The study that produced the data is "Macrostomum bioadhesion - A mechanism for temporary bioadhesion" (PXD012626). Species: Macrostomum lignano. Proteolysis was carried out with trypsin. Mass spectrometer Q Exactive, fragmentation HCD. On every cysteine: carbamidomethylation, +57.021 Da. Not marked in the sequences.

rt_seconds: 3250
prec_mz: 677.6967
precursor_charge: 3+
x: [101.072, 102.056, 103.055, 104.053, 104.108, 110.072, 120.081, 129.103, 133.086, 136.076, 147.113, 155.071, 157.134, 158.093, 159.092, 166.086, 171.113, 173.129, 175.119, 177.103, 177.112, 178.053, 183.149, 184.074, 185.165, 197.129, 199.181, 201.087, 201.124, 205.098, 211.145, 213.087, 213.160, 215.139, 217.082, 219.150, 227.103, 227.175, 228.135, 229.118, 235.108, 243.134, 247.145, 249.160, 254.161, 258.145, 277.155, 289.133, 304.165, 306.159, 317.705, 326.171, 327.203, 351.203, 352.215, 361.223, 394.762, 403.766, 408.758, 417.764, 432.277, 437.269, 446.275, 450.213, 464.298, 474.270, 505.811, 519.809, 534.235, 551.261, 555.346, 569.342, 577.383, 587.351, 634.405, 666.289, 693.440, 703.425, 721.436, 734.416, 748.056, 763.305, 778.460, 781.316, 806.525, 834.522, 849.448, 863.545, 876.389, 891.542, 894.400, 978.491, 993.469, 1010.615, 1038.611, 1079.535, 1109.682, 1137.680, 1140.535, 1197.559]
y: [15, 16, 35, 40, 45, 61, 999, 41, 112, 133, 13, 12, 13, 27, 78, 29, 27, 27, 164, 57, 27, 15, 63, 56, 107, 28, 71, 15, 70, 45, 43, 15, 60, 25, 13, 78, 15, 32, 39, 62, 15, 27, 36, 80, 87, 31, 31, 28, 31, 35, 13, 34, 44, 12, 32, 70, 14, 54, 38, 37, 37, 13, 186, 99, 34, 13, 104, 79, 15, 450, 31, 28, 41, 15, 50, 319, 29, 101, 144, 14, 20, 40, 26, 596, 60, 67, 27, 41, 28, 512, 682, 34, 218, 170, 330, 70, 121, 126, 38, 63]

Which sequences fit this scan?
PRPILGSLGFVIDDTGSMR
Estimated probability: 0.99

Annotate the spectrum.
* 104.05 = imm(M)
* 120.08 = imm(F)
* 158.09 = y1-17
* 171.11 = internal LG
* 173.13 = internal SL-28
* 175.12 = y1
* 177.10 = internal GF-28
* 183.15 = internal PI-28
* 185.17 = internal VI-28
* 199.18 = internal IL-28
* 201.12 = internal SL
* 205.10 = internal GF
* 211.15 = internal PI
* 213.16 = internal VI
* 217.08 = internal DT
* 219.15 = internal FV-28
* 227.18 = internal IL
* 229.12 = internal ID
* 247.15 = internal FV
* 254.16 = b2
* 258.15 = internal LGS
* 289.13 = y2-17
* 304.17 = internal GFV
* 306.16 = y2
* 317.71 = b6^2+
* 352.22 = b7-18^2+
* 361.22 = b7^2+
* 408.76 = b8-18^2+
* 417.76 = b8^2+
* 437.27 = b9-18^2+
* 446.28 = b9^2+
* 450.21 = y4
* 464.30 = b4
* 519.81 = b10^2+
* 534.24 = y5-17
* 551.26 = y5
* 569.34 = b11^2+
* 577.38 = b5
* 634.41 = b6
* 666.29 = y6
* 693.44 = a7
* 703.43 = b7-18
* 721.44 = b7
* 763.31 = y7-18
* 781.32 = y7
* 806.53 = a8
* 834.52 = b8
* 863.55 = a9
* 876.39 = y8-18
* 891.54 = b9
* 894.40 = y8
* 993.47 = y9
* 1010.62 = a10
* 1038.61 = b10
* 1109.68 = a11
* 1137.68 = b11
* 1140.54 = y10
* 1197.56 = y11

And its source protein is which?
VWFA domain-containing protein (BOX15_Mlig025149g2, A0A267H255), residues 60 to 78; the same sequence is also encoded elsewhere (other genes: 4).

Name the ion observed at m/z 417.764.
The ion b8^2+ gives the peak at m/z 417.764; it corresponds to the first 8 residues (PRPILGSL), charge 2+.

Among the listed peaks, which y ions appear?
y1, y2, y4, y5, y6, y7, y8, y9, y10 and y11.